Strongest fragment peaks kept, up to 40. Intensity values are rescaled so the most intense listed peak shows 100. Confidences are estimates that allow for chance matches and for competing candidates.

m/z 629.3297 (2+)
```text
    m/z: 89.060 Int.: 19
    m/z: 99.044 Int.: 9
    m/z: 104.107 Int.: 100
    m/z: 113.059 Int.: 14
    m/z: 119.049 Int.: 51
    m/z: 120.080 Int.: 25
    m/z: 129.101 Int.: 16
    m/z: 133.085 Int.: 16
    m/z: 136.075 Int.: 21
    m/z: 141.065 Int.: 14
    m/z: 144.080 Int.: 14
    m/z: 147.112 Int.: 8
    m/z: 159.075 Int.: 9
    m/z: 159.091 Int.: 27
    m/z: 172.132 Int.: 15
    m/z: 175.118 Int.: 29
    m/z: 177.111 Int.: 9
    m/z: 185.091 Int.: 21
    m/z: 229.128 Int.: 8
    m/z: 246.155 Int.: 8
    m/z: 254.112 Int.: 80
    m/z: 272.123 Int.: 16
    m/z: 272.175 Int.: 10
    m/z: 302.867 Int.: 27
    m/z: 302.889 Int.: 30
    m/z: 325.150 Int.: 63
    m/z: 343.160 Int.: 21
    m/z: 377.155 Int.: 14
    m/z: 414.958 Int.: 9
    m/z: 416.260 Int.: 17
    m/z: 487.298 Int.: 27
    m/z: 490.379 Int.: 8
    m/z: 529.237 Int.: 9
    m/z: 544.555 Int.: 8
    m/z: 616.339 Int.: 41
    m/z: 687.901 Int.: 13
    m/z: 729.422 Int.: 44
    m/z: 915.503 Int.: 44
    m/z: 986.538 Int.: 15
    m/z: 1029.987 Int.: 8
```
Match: (+42.01)-AASAWLEAGLAR - confident, 99%
Intensity explained: 52%
Measured neutral mass: 1256.645 Da
Residues the ladder does not order: A1-A2, G9-L10
Explained peaks:
```text
    m/z: 89.060 Int.: 19 <?>
    m/z: 99.044 Int.: 9 <?>
    m/z: 104.107 Int.: 100 <?>
    m/z: 113.059 Int.: 14 <?>
    m/z: 119.049 Int.: 51 <?>
    m/z: 120.080 Int.: 25 <?>
    m/z: 129.101 Int.: 16 <?>
    m/z: 133.085 Int.: 16 <?>
    m/z: 136.075 Int.: 21 <?>
    m/z: 141.065 Int.: 14 <AS-18 internal>
    m/z: 144.080 Int.: 14 <?>
    m/z: 147.112 Int.: 8 <?>
    m/z: 159.075 Int.: 9 <AS internal>
    m/z: 159.091 Int.: 27 <immonium W>
    m/z: 172.132 Int.: 15 <?>
    m/z: 175.118 Int.: 29 <y1>
    m/z: 177.111 Int.: 9 <?>
    m/z: 185.091 Int.: 21 <b2>
    m/z: 229.128 Int.: 8 <y2-17>
    m/z: 246.155 Int.: 8 <y2>
    m/z: 254.112 Int.: 80 <b3-18>
    m/z: 272.123 Int.: 16 <b3>
    m/z: 272.175 Int.: 10 <?>
    m/z: 302.867 Int.: 27 <?>
    m/z: 302.889 Int.: 30 <?>
    m/z: 325.150 Int.: 63 <b4-18>
    m/z: 343.160 Int.: 21 <b4>
    m/z: 377.155 Int.: 14 <?>
    m/z: 414.958 Int.: 9 <?>
    m/z: 416.260 Int.: 17 <y4>
    m/z: 487.298 Int.: 27 <y5>
    m/z: 490.379 Int.: 8 <?>
    m/z: 529.237 Int.: 9 <b5>
    m/z: 544.555 Int.: 8 <?>
    m/z: 616.339 Int.: 41 <y6>
    m/z: 687.901 Int.: 13 <?>
    m/z: 729.422 Int.: 44 <y7>
    m/z: 915.503 Int.: 44 <y8>
    m/z: 986.538 Int.: 15 <y9>
    m/z: 1029.987 Int.: 8 <?>
```

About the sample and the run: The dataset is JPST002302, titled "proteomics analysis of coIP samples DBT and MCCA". The sample derives from Mus musculus. The peptides result from digestion with trypsin. Fragmentation by HCD; spectra measured on Q Exactive.